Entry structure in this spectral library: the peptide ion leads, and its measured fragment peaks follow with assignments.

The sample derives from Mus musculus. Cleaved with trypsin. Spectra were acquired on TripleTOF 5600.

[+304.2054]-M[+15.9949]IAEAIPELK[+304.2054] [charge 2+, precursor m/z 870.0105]
[110.074,16] [141.100,25] [143.103,33] [145.104,26] [147.109,23]
[159.108,16] [160.088,44] [163.113,17] [201.179,80] [203.182,36]
[219.193,60] [221.192,19] [304.225,18] [305.217,26] [362.225,14]
[388.250,25] [418.299,18] [451.318,74] [y1] [451.338,19] [452.248,44] [b1]
[492.289,15] [497.302,22] [520.285,35] [525.295,30] [564.395,21] [y2]
[570.304,19] [572.294,18] [572.374,16] [b3-CH4SO] [610.388,18] [636.364,15] [b3]
[638.375,50] [648.336,32] [701.402,16] [701.428,22] [765.423,19] [b4]
[772.448,64] [b5-CH4SO] [790.471,27] [790.495,66] [y4] [795.417,16] [836.441,34] [b5]
[838.041,21] [848.530,16] [849.516,21] [864.423,15] [867.262,16]
[883.438,15] [885.528,55] [b6-CH4SO] [921.536,16] [a6] [943.551,18] [949.531,100] [b6]
[994.495,15] [1011.504,23] [1145.571,15] [1174.699,20] [y8] [1287.638,26]
[1287.789,20] [y9] [1370.799,30] [1433.749,67] [1434.778,19] [1434.821,22]
[1434.854,19] [1449.734,21] [1675.004,85] [2405.340,16]
Confidence: 0.99

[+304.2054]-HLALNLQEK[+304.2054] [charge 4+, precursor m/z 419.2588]
[101.071,11] [imm(Q)] [110.071,83] [imm(H)] [129.102,7] [130.085,7] [136.075,7]
[139.086,9] [141.093,19] [141.103,16] [143.101,35] [145.102,54]
[147.108,25] [153.109,51] [157.134,13] [158.080,10] [160.087,60]
[161.110,10] [162.095,15] [163.111,9] [165.115,9] [167.081,8]
[173.091,9] [185.130,7] [188.152,14] [197.127,9] [201.182,100]
[203.183,35] [205.191,12] [214.155,8] [219.193,54] [221.193,15]
[242.159,7] [264.184,7] [266.127,10] [278.179,24] [b2^2] [304.226,18]
[305.210,30] [intact tag] [313.698,21] [b3^2] [317.196,10] [323.222,40] [365.218,7]
[390.301,11] [414.268,10] [a1] [414.285,9] [434.238,10] [434.255,60]
[440.279,11] [441.274,11] [442.267,57] [b1] [451.317,45] [y1] [527.354,18] [a2]
[547.331,8] [552.371,15] [555.354,43] [b2] [555.369,8] [562.346,22] [y2-H2O]
[572.373,16] [626.388,10] [b3] [630.366,7] [655.408,9] [683.407,9]
[683.412,36] [796.493,12] [813.526,9] [924.558,9]
Confidence: 0.90

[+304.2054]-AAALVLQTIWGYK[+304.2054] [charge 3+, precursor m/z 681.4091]
[130.064,6] [132.080,4] [136.076,4] [imm(Y)] [141.101,3] [143.102,5]
[145.100,4] [145.111,3] [147.109,4] [159.090,18] [imm(W)] [167.080,3]
[169.134,3] [170.060,5] [185.165,3] [187.144,3] [195.077,3]
[201.181,18] [203.183,6] [212.102,12] [213.084,3] [219.191,11]
[221.193,3] [227.083,3] [242.146,5] [int. LQ] [290.150,3] [305.211,7] [intact tag]
[308.160,3] [325.187,11] [343.194,3] [int. LQT] [376.245,21] [b1] [419.296,3] [a2]
[447.282,30] [b2] [450.311,3] [451.314,21] [y1] [490.325,7] [a3] [517.314,5]
[518.319,59] [b3] [527.828,5] [536.835,3] [603.410,8] [a4] [614.373,13] [y2]
[630.393,4] [630.412,3] [631.403,100] [b4] [639.289,3] [671.395,38] [y3]
[702.471,4] [a5] [729.466,3] [729.486,3] [730.469,89] [730.471,7] [b5]
[839.454,3] [843.541,25] [843.552,4] [843.566,17] [b6] [857.476,29] [y4]
[857.507,5] [970.566,4] [y5] [971.607,7] [b7] [1054.636,9] [1054.663,14] [b8-H2O]
[1071.605,5] [y6] [1072.648,3] [b8] [1167.740,5] [b9-H2O] [1371.820,3] [b10]
Confidence: 0.99

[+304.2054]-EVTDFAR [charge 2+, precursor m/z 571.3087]
[112.087,2] [imm(R-NH3)] [136.080,3] [141.095,3] [143.098,3] [145.111,5]
[147.108,3] [157.096,4] [158.085,16] [159.103,6] [160.088,72]
[161.111,5] [162.094,19] [166.101,5] [175.119,21] [y1] [201.184,9]
[203.184,4] [219.194,7] [221.194,2] [229.129,5] [y2-NH3] [305.209,3] [intact tag]
[376.194,4] [y3-NH3] [393.221,37] [y3] [393.238,15] [434.257,16] [b1] [445.205,3]
[505.325,2] [a2] [508.244,3] [y4] [533.322,7] [b2] [549.293,3] [609.291,7] [y5]
[609.316,3] [634.366,4] [b3] [708.332,3] [708.373,19] [y6] [731.383,3] [b4-H2O]
[749.394,21] [b4] [819.393,6] [823.407,2] [837.383,6] [837.418,40]
[837.456,5] [838.404,7] [839.384,3] [896.459,5] [b5] [919.401,3]
[921.416,3] [923.426,9] [963.472,4] [976.509,3] [979.491,5]
[981.501,3] [983.503,3] [993.481,3] [993.511,4] [995.507,10]
[997.500,6] [997.521,7] [997.550,2] [999.497,6] [999.519,7]
[999.539,3] [1001.511,3] [1138.071,3] [1141.612,100] [precursor]
Confidence: 0.99

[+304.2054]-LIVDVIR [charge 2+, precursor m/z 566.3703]
[141.092,4] [143.101,6] [145.100,3] [145.108,4] [147.109,5]
[156.113,4] [158.093,6] [y1-NH3] [159.104,3] [161.110,2] [163.111,3]
[171.058,3] [175.119,30] [y1] [182.153,2] [185.164,5] [187.108,3]
[199.181,4] [201.182,13] [203.183,5] [205.190,3] [213.161,4]
[215.102,4] [219.193,7] [221.195,3] [227.177,5] [271.176,9] [y2-NH3]
[285.201,2] [288.203,4] [y2] [304.227,4] [305.209,6] [314.172,3] [int. VDV]
[328.185,9] [int. IVD] [387.271,50] [y3] [390.299,5] [a1] [399.257,2] [418.295,36] [b1]
[427.258,4] [441.271,5] [485.270,3] [y4-NH3] [502.295,10] [y4] [531.379,14] [b2]
[584.339,3] [y5-NH3] [601.364,21] [y5] [607.314,3] [630.452,5] [b3] [647.307,4]
[714.450,38] [y6] [724.443,3] [745.474,33] [b4] [827.534,85] [828.559,5]
[844.545,10] [b5] [911.547,5] [913.555,13] [967.617,4] [969.617,4]
[971.617,2] [983.623,7] [985.626,12] [985.650,4] [987.633,17]
[989.594,2] [989.645,9] [991.648,4] [1131.737,100] [precursor]
Confidence: 0.99